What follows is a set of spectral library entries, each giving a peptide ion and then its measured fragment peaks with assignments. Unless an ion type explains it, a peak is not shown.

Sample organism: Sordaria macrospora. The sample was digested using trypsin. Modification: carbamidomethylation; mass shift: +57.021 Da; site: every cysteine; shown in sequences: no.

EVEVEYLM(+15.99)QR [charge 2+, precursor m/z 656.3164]
104.053 <3>[M immonium] 136.076 <23>[Y immonium] 175.119 <14>[y1] 201.124 <100>[a2] 211.107 <49>[b2-H2O]
229.118 <59>[b2] 286.151 <3>[y2-NH3] 303.178 <15>[y2] 340.150 <44>[b3-H2O] 358.161 <33>[b3]
363.683 <3>[y5 2+] 386.216 <7>[y3-CH4SO] 392.181 <2>[VEY internal] 433.189 <4>[y3-NH3] 439.218 <13>[b4-H2O]
450.214 <33>[y3] 457.226 <6>[b4] 499.301 <18>[y4-CH4SO] 563.299 <47>[y4] 568.258 <7>[b5-H2O]
662.362 <43>[y5-CH4SO] 709.332 <3>[y5-NH3] 726.361 <77>[y5] 791.404 <69>[y6-CH4SO] 837.392 <13>[y6-H2O]
838.380 <3>[y6-NH3] 855.403 <97>[y6] 890.474 <42>[y7-CH4SO] 954.467 <42>[y7] 1019.517 <39>[y8-CH4SO]
1065.503 <6>[y8-H2O] 1083.513 <39>[y8]
Conf.: 0.99

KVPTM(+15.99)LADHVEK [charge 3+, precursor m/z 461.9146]
102.055 <28>[E immonium] 110.072 <20>[H immonium] 129.102 <100>[y1-H2O] 130.086 <6>[y1-NH3] 147.113 <12>[y1]
228.170 <7>[b2] 258.145 <5>[y2-H2O] 276.155 <6>[y2] 278.152 <4>[b5-H2O 2+] 328.133 <5>[PTM(+15.99)-H2O internal]
346.143 <6>[PTM(+15.99) internal] 375.222 <5>[y3] 512.282 <9>[y4] 530.262 <5>[y9 2+] 698.344 <16>[y6]
811.434 <14>[y7] 894.467 <9>[y8-CH4SO] 958.465 <7>[y8] 1059.505 <6>[y9] 1092.565 <18>[y10-CH4SO]
1156.563 <35>[y10]
Conf.: 0.99

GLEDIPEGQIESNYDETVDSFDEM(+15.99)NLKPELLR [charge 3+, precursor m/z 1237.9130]
284.124 <4>[PEG internal] 300.155 <8>[b3] 358.160 <5>[LED internal] 397.168 <7>[b4-H2O] 401.287 <5>[y3]
412.182 <16>[PEGQ internal] 415.182 <55>[b4] 500.271 <27>[a5] 510.255 <5>[b5-H2O] 525.266 <9>[PEGQI internal]
528.267 <19>[b5] 627.382 <72>[y5] 654.309 <9>[PEGQIE internal] 755.478 <16>[y6] 868.565 <5>[y7]
939.430 <3>[b9] 1129.635 <4>[y9] 1194.687 <7>[y10-CH4SO] 1258.687 <16>[y10] 1373.703 <4>[y11]
1543.804 <6>[y13-CH4SO] 1584.223 <4>[y27-NH3 2+] 1607.800 <12>[y13] 1608.816 <15>[y13 isotope] 1722.849 <8>[y14]
1821.879 <3>[y15] 1922.924 <4>[y16] 2051.983 <9>[y17] 2167.019 <6>[y18] 2531.154 <23>[y21]
2660.185 <23>[y22] 2709.284 <5>[y23-CH4SO] 2756.237 <3>[y23-NH3] 2941.329 <3>[y25-NH3] 3167.416 <27>[y27-NH3]
3184.442 <100>[y27]
Conf.: 0.99